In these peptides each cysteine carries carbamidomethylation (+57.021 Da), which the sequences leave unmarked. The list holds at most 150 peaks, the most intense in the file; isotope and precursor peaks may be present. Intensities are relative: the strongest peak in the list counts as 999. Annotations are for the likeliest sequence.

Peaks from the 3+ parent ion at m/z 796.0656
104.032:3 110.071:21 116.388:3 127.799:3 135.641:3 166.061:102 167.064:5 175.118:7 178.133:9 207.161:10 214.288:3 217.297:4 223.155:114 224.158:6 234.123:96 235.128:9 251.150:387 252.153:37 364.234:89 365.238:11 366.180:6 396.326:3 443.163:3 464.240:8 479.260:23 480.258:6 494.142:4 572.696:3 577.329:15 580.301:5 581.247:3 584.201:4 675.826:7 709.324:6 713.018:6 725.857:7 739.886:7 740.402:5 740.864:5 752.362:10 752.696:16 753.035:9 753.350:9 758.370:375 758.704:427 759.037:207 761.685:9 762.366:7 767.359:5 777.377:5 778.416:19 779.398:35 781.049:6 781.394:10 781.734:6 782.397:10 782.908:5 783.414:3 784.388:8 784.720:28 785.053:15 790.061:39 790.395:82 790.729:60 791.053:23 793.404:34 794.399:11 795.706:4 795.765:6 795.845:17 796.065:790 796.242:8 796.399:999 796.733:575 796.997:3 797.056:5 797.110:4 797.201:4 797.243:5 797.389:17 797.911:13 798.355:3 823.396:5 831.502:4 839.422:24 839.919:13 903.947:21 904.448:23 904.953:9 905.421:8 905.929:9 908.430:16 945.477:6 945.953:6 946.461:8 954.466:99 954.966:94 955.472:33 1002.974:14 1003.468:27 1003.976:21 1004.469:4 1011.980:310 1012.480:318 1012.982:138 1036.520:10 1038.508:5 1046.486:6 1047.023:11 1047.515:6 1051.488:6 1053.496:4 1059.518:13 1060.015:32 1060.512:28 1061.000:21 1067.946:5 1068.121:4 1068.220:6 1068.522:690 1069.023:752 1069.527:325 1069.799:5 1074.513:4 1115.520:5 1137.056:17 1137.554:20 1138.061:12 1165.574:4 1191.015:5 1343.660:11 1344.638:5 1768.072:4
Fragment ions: 110.071 = Imm-H, 175.118 = y1, 223.155 = a2, 224.158 = a2 isotope, 251.150 = b2, 252.153 = b2 isotope, 364.234 = b3, 365.238 = b3 isotope, 464.240 = y4, 479.260 = b4, 577.329 = y5, 725.857 = y12^2, 739.886 = b12^2, 758.370 = y19^3, 758.704 = y19^3 isotope, 759.037 = y19^3 2nd isotope, 790.061 = precursor-H2O^3, 790.395 = precursor-NH3^3, 790.729 = precursor-NH3^3 isotope, 793.404 = y7, 796.065 = precursor^3, 796.399 = precursor^3 isotope, 796.733 = precursor^3 2nd isotope, 823.396 = b7, 839.422 = y14^2, 839.919 = y14^2 isotope, 903.947 = y15^2, 904.448 = y15^2 isotope, 904.953 = y15^2 2nd isotope, 908.430 = y8, 945.953 = y16-NH3^2, 946.461 = y16-NH3^2 isotope, 954.466 = y16^2, 954.966 = y16^2 isotope, 955.472 = y16^2 2nd isotope, 1002.974 = y17-H2O^2, 1003.468 = y17-NH3^2, 1003.976 = y17-NH3^2 isotope, 1004.469 = y17-NH3^2 2nd isotope, 1011.980 = y17^2, 1012.480 = y17^2 isotope, 1012.982 = y17^2 2nd isotope, 1036.520 = y9, 1059.518 = y18-H2O^2, 1060.015 = y18-NH3^2, 1060.512 = y18-NH3^2 isotope, 1068.522 = y18^2, 1069.023 = y18^2 isotope, 1069.527 = y18^2 2nd isotope, 1137.056 = y19^2, 1137.554 = y19^2 isotope, 1138.061 = y19^2 2nd isotope, 1165.574 = y10
Possible peptides:
#1 LHIDTENLREEKDSEITSTR - 0.99
Modifications: none | Formula: C98H164N30O39 | Theoretical neutral mass: 2385.1772 Da | Bond coverage: 15 of 19 | Order taken from the database: R9-E10, S14-E15, T17-T19

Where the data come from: The sample comes from Homo sapiens. Proteins were digested with trypsin. For these spectra the fragmentation method was HCD.